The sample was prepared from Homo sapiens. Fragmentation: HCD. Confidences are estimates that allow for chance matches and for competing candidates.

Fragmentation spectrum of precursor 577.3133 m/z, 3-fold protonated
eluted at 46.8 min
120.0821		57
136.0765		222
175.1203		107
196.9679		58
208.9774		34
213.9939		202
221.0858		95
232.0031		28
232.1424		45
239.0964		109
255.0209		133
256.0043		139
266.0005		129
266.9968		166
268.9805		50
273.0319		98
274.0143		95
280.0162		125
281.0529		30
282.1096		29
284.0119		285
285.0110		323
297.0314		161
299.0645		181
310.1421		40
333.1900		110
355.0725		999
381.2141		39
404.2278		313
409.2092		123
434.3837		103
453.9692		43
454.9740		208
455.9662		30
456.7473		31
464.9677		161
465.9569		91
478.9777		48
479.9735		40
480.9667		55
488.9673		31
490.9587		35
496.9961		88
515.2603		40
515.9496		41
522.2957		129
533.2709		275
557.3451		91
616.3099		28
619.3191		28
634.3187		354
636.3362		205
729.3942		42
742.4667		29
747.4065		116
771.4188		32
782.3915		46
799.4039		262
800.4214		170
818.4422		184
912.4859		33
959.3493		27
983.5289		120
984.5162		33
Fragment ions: 175.1203 y1 +R | 232.1424 y2 +G | 333.1900 y3 +T | 404.2278 y4 +A | 533.2709 y5 +E | 634.3187 y6 +T | 747.4065 y7 +L | 818.4422 y8 +A | 310.1421 b3 +PPD | 409.2092 b4 +V | 522.2957 b5 +I | 636.3362 b6 +N | 799.4039 b7 +Y | 912.4859 b8 +L | 983.5289 b9 +A | 515.2603 y5-18 | 616.3099 y6-18 | 729.3942 y7-18 | 619.3191 b6-17 | 381.2141 a4 | 136.0765 Y immonium
Leading candidate: PPDVINYLALTEATGR, almost certain
Calculated mass: 1728.9046 Da
Matched intensity: 36%
Bonds covered: 13 of 15
Protein: Pleckstrin homology domain-containing family S member 1 (PLEKHS1, Q5SXH7)
Species: Homo sapiens